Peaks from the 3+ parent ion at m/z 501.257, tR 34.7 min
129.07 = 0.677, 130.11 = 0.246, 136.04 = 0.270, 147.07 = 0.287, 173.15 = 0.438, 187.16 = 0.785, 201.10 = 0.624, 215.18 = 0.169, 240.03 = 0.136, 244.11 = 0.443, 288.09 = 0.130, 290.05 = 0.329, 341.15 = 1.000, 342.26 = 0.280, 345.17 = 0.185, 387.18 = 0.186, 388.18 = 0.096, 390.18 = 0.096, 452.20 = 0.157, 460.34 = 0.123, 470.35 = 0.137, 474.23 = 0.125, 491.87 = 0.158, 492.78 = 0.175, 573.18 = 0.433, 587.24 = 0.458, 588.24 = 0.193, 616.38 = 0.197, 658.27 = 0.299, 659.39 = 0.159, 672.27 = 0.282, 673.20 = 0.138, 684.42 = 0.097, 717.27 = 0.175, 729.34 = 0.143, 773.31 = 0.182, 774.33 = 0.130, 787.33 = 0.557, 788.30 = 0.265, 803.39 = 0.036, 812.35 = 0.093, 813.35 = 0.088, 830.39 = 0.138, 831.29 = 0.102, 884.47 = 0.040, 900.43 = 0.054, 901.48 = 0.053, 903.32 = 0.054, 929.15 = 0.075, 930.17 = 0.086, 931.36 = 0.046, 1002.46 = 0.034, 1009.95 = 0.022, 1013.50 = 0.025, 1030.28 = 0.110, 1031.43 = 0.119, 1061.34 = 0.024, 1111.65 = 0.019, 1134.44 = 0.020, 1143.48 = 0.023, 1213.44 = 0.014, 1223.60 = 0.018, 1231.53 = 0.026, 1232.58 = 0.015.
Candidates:
1) GSDIKDITVCEPPK [moderate]
2) GSDIKDLTVCEPPK [very low]
Observed mass: 1500.749 Da
Peak labels (best match):
129.07 = 0.677 (y1-H2O), 130.11 = 0.246 (?), 136.04 = 0.270 (?), 147.07 = 0.287 (y1), 173.15 = 0.438 (?), 187.16 = 0.785 (b4²⁺), 201.10 = 0.624 (?), 215.18 = 0.169 (?), 240.03 = 0.136 (?), 244.11 = 0.443 (y2), 288.09 = 0.130 (?), 290.05 = 0.329 (?), 341.15 = 1.000 (y3), 342.26 = 0.280 (?), 345.17 = 0.185 (?), 387.18 = 0.186 (y7²⁺), 388.18 = 0.096 (?), 390.18 = 0.096 (?), 452.20 = 0.157 (y4-H2O), 460.34 = 0.123 (?), 470.35 = 0.137 (y4), 474.23 = 0.125 (?), 491.87 = 0.158 (?), 492.78 = 0.175 (?), 573.18 = 0.433 (y5), 587.24 = 0.458 (?), 588.24 = 0.193 (?), 616.38 = 0.197 (b6), 658.27 = 0.299 (?), 659.39 = 0.159 (?), 672.27 = 0.282 (y6), 673.20 = 0.138 (y6 isotope), 684.42 = 0.097 (?), 717.27 = 0.175 (?), 729.34 = 0.143 (b7), 773.31 = 0.182 (y7), 774.33 = 0.130 (?), 787.33 = 0.557 (?), 788.30 = 0.265 (?), 803.39 = 0.036 (?), 812.35 = 0.093 (b8-H2O), 813.35 = 0.088 (?), 830.39 = 0.138 (b8), 831.29 = 0.102 (?), 884.47 = 0.040 (?), 900.43 = 0.054 (?), 901.48 = 0.053 (?), 903.32 = 0.054 (?), 929.15 = 0.075 (?), 930.17 = 0.086 (?), 931.36 = 0.046 (?), 1002.46 = 0.034 (?), 1009.95 = 0.022 (?), 1013.50 = 0.025 (?), 1030.28 = 0.110 (?), 1031.43 = 0.119 (?), 1061.34 = 0.024 (?), 1111.65 = 0.019 (?), 1134.44 = 0.020 (?), 1143.48 = 0.023 (b11-H2O), 1213.44 = 0.014 (?), 1223.60 = 0.018 (?), 1231.53 = 0.026 (?), 1232.58 = 0.015 (?).

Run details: The sample comes from Xenopus laevis. Recorded for this sample: material: egg extract; extract: biotinylated H3.3 N-terminal tail peptide pull-down, streptavidin beads. Digested with trypsin. Which instrument and fragmentation? Orbitrap Fusion and HCD. Fragment tolerance: 0.5 m/z.